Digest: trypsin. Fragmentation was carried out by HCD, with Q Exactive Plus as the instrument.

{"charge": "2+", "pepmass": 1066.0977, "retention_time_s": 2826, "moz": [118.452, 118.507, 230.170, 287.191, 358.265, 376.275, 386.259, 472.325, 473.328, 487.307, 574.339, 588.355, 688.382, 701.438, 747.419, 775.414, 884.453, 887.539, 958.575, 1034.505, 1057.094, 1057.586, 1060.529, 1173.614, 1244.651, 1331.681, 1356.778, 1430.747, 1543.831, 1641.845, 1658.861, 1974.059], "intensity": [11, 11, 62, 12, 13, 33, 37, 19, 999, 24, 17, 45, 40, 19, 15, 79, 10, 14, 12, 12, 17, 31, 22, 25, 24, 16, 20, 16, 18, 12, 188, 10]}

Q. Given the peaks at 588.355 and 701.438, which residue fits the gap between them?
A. The spacing comes out at 113.083. That corresponds to leucine or isoleucine (L/I), residue mass 113.084.

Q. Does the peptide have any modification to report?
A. Yes, the peptide carries a TMT 6/10/11-plex tag on the N-terminus and a TMT 6/10/11-plex tag on K17.

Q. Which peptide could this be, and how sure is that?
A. {"(tmt)-GVTSNSPGMLASVIDPK(tmt)": "confident"}

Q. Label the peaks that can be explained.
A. 473.33: y2; 1658.86: b15; 775.41: b6; 230.17: whole tag; 588.36: y3; 688.38: b5; 386.26: b2; 376.28: y1; 1057.59: prec-NH3++; 1173.61: b10; 487.31: b3; 1244.65: b11; 1060.53: b9; 1356.78: y11; 701.44: y4; 1543.83: b14; 574.34: b4; 1057.09: prec-H2O++; 1430.75: b13; 1331.68: b12; 747.42: a6; 887.54: y6; 358.27: a2; 1641.85: b15-NH3; 287.19: b1; 958.58: y7

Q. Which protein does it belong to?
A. Polysaccharide biosynthesis tyrosine autokinase (E8L03_20185, A0ABX6NK86), residues 499 to 515.

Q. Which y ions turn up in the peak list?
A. y1, y2, y3, y4, y6, y7 and y11.

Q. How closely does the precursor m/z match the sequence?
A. Calculation gives m/z 1066.0953, hence an error of +2.3 ppm.